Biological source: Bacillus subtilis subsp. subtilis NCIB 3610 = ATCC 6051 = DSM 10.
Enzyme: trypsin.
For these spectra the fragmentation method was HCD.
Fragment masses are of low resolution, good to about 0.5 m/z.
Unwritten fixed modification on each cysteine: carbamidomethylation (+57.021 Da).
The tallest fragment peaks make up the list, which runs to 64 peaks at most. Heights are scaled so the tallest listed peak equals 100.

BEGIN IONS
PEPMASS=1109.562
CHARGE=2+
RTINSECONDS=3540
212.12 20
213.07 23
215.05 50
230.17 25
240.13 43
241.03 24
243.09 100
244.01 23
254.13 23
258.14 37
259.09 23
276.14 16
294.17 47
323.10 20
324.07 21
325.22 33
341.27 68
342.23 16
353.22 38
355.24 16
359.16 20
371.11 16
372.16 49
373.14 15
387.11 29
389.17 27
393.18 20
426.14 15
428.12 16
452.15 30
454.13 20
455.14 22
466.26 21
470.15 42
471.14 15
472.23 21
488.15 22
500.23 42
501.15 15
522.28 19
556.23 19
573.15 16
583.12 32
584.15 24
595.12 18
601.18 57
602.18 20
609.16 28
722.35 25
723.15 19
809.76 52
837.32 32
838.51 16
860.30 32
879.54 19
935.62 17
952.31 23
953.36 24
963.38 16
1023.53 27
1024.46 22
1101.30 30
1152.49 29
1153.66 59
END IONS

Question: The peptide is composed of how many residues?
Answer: The peptide is 20 residues long.

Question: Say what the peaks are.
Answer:
243.09	b2
601.18	b5
809.76	y15(2+)
215.05	a2
372.16	b3
294.17	y2
500.23	b4
860.30	y16(2+)
837.32	y7 or b8-17
1152.49	y10
609.16	y5
1023.53	y9
722.35	y6
953.36	b9
952.31	y8
1024.46	y9 iso1
472.23	a4
602.18	b5 iso1
393.18	y3
522.28	y4
573.15	a5
276.14	y2-18
501.15	b4 iso1
373.14	b3 iso1

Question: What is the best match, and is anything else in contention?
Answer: IEEQTPVGVLEADDLSEVFK
How sure: very strong

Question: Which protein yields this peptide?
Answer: Spore coat protein B (cotB, P07789), residues 154 to 173.